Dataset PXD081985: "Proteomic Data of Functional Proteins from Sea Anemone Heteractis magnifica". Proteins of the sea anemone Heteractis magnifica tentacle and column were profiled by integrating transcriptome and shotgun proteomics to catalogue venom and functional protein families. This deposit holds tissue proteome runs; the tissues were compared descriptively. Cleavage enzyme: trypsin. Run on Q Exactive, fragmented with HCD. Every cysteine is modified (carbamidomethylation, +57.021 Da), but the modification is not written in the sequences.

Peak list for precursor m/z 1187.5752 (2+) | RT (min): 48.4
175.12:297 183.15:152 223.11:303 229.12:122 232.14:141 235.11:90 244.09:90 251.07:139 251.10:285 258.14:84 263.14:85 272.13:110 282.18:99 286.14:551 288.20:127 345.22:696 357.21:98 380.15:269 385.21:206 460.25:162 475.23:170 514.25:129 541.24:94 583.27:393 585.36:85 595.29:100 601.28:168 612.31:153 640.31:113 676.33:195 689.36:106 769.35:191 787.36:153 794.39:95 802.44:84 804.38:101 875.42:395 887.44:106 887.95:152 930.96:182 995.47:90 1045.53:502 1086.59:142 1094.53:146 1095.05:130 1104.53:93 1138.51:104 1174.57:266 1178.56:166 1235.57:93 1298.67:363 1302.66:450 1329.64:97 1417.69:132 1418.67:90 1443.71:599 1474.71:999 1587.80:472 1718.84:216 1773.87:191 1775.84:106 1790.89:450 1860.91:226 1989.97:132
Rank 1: ADVVESWIGDKEGIAQSEDIGR (0.90)
Elemental formula: C101H160N28O38
Calculated mass: 2373.1448 Da
Precursor error: -3.8 ppm
Explained intensity: 63%
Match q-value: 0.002
Assigned peaks:
m/z 175.12: y1
m/z 232.14: y2
m/z 345.22: y3
m/z 460.25: y4
m/z 676.33: y6
m/z 804.38: y7
m/z 875.42: y8
m/z 1045.53: y10
m/z 1174.57: y11
m/z 1302.66: y12
m/z 1417.69: y13
m/z 1474.71: y14
m/z 1587.80: y15
m/z 794.39: y15^2
m/z 1773.87: y16
m/z 887.44: y16^2
m/z 1860.91: y17
m/z 930.96: y17^2
m/z 1989.97: y18
m/z 995.47: y18^2
m/z 1094.53: y20^2
m/z 286.14: b3
m/z 385.21: b4
m/z 514.25: b5
m/z 601.28: b6
m/z 787.36: b7
m/z 1329.64: b12
m/z 583.27: b6-18
m/z 769.35: b7-18
m/z 258.14: a3
m/z 357.21: a4
m/z 1178.56: parent-18^2
m/z 229.12: internal VE
m/z 887.95: y16^2 isotope